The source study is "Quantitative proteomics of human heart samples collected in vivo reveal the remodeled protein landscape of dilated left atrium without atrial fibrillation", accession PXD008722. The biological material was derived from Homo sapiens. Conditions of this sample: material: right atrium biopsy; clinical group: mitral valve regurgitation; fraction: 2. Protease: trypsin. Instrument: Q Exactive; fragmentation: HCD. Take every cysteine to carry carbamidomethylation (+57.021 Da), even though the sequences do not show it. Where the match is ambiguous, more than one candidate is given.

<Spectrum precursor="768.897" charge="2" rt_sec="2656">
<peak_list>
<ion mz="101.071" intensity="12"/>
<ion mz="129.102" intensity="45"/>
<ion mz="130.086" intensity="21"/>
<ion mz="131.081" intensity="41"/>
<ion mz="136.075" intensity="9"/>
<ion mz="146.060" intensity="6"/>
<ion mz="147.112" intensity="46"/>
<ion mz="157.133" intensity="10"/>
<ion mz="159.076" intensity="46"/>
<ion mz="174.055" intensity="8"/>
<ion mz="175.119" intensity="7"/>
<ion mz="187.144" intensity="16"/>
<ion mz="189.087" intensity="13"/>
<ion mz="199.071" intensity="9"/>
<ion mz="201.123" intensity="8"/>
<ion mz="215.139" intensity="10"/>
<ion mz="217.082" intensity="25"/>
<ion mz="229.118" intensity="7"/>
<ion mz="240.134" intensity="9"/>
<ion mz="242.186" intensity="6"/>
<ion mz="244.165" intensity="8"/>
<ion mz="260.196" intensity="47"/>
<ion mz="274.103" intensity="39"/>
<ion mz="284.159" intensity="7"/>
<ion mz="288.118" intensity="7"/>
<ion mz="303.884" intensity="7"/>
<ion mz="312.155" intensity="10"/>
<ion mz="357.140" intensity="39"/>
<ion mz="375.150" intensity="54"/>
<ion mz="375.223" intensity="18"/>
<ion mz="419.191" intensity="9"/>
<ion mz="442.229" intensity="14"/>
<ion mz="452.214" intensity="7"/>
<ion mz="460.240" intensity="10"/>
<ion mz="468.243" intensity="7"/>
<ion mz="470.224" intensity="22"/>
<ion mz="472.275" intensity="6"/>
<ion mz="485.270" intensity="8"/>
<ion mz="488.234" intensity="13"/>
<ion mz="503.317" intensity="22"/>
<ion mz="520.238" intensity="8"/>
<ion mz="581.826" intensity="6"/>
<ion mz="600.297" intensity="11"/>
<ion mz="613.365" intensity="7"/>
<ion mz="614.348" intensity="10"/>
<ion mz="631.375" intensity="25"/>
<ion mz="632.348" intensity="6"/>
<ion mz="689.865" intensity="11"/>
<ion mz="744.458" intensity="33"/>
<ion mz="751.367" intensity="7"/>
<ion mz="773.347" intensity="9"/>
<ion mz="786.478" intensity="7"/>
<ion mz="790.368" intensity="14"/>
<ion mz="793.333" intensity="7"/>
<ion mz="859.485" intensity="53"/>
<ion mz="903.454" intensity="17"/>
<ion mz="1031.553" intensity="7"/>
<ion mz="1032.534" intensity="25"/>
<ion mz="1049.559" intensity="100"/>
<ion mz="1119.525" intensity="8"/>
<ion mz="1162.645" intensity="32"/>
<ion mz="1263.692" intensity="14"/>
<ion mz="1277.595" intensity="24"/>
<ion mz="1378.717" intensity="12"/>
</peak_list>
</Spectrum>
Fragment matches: 147.112 (y1 +K), 260.196 (y2 +L), 375.223 (y3 +D), 503.317 (y4 +K), 631.375 (y5 +Q), 744.458 (y6 +I), 859.485 (y7 +D), 1049.559 (y8 +W(kyn)), 1162.645 (y9 +L), 581.826 (y9^2), 1263.692 (y10 +T), 632.348 (y10^2), 1378.717 (y11 +D), 689.865 (y11^2), 159.076 (b2 +SA), 274.103 (b3 +D), 375.150 (b4 +T), 488.234 (b5 +L), 793.333 (b7 +W(kyn)D), 1277.595 (b11), 129.102 (y1-H2O), 130.086 (y1-NH3), 242.186 (y2-H2O), 613.365 (y5-H2O), 614.348 (y5-NH3), 1031.553 (y8-H2O), 1032.534 (y8-NH3), 357.140 (b4-H2O), 470.224 (b5-H2O), 131.081 (a2), 460.240 (a5), 187.144 (TL-CO internal), 189.087 (DT-CO internal), 199.071 (DT-H2O internal), 201.123 (DI-CO internal), 215.139 (TL internal), 217.082 (DT internal), 229.118 (DI internal), 288.118 (ADT internal), 419.191 (LW(kyn)D internal), 485.270 (DIQK internal), 520.238 (DTLW(kyn) internal), 101.071 (immonium Q)
Candidate: SADTLW(kyn)DIQKDLK
Confidence in the match: probable
Mods: oxidation to kynurenine on W6
Chemical formula: C67H109N17O24
Matched intensity: 84%
Backbone bonds with an ion: 11 of 12
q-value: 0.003
Protein: L-lactate dehydrogenase B chain (LDHB, P07195)
Organism: Homo sapiens
Precursor neutral mass: 1535.779 Da
Order not fixed by the main ion series: S1-A2